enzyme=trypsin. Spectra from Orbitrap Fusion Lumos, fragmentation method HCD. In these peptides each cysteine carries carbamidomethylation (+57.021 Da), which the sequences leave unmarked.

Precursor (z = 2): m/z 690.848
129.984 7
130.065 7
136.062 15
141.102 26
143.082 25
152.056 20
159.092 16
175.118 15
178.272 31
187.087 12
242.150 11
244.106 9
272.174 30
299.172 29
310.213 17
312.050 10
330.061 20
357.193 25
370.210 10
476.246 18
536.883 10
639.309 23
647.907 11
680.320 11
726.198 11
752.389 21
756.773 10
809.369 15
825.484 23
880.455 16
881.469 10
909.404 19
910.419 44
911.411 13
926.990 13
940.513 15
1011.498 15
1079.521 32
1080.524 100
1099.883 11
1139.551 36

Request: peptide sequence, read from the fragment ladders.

Neutral mass 1379.681 Da (precursor m/z 690.848, 2+).

Series: y; read from: C-terminus; start: water plus a proton (19.018):
y1 175.118: +156.100 = R
y ion 476.246: +301.128 = an unresolved gap
y ion 639.309: +163.063 = Y
y ion 752.389: +113.080 = L/I
y ion 880.455: +128.066 = Q
y ion 1011.498: +131.043 = M
y ion 1139.551: +128.053 = possibly Q, or A + G
Spacing between the final y ion and MH+: 241.14 = possibly L/I + Q

Starting from a proton (1.007), the b series reads from the N-terminus:
b ion 143.082: +142.075 = perhaps A + A
b ion 242.150: +99.068 = V
b ion 299.172: +57.022 = G
b ion 370.210: +71.038 = A

These singly charged ions give only part of the sequence: (142.075 Da)VGAMQLY(301.128 Da)R. Each L may be isoleucine.

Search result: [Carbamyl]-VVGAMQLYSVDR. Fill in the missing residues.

142.075 Da is [Carbamyl]-V, whose residues add up to 142.074.
301.128 Da is SVD, whose residues add up to 301.127.
Its calculated mass is 1379.687 Da, and the precursor gives 1379.681.

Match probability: 0.85
Explained peaks:
- y10, 1139.551
- b3, 299.172
- b1, 143.082
- y5, 639.309
- y6, 752.389
- y4, 476.246
- y7, 880.455
- y1, 175.118
- y8, 1011.498
- b2, 242.150
- b4, 370.210